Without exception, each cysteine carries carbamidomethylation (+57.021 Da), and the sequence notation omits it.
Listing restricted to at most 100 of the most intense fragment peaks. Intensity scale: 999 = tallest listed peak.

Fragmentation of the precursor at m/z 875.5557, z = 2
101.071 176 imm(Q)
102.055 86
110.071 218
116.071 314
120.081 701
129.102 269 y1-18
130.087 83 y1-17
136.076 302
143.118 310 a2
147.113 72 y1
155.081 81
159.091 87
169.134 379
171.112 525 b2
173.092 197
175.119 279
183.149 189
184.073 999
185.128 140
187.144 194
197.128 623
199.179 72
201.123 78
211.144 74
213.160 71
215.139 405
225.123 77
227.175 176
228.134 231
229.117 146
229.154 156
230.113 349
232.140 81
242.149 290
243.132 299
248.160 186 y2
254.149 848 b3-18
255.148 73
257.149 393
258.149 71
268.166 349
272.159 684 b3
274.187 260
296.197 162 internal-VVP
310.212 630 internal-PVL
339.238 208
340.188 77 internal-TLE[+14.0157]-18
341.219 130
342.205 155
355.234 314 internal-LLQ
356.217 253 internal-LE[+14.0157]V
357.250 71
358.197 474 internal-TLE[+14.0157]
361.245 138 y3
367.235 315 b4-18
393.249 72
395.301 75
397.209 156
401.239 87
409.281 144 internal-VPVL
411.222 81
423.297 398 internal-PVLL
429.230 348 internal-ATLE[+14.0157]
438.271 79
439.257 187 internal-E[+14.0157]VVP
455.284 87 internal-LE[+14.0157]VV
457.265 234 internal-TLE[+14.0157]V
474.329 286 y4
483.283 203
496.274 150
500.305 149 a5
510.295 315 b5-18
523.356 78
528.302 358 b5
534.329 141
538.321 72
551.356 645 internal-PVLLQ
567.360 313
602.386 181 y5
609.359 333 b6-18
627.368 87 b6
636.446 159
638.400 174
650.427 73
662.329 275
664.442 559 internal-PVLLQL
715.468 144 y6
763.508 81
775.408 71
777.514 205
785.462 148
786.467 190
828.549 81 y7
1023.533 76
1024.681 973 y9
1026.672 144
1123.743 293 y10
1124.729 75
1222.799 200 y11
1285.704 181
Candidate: VATLE[+14.0157]VVPVLLQLLTK (probable, 90%)
Modified residues: methylation on E5
Chemical formula: C83H148N18O22
Theoretical neutral mass: 1749.1016 Da
Explained intensity: 48%
Bond coverage: 12 of 15
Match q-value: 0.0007

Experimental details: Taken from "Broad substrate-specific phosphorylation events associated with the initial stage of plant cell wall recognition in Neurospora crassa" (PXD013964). The sample was taken from Neurospora crassa. The study asks how Neurospora crassa changes protein phosphorylation in the first minutes after sensing plant cell wall-related sugars. Sucrose-grown wild-type mycelium was starved briefly, then shifted for 2 min to D-galacturonic acid plus L-rhamnose, D-glucose, D-xylose, cellobiose or glucomannodextrins, or kept for 1 h without carbon, with 4 biological replicates. Global proteome and IMAC-enriched phosphoproteome were measured label-free. The sample: strain: FGSC 2489; genotype: wild type; medium: Vogel's salts, pre-grown on 2% sucrose; treatment: glucomannodextrins; dose: 2 mM; time: 2 minute. Proteins were cut into peptides with trypsin. Note that the instrument was Q Exactive.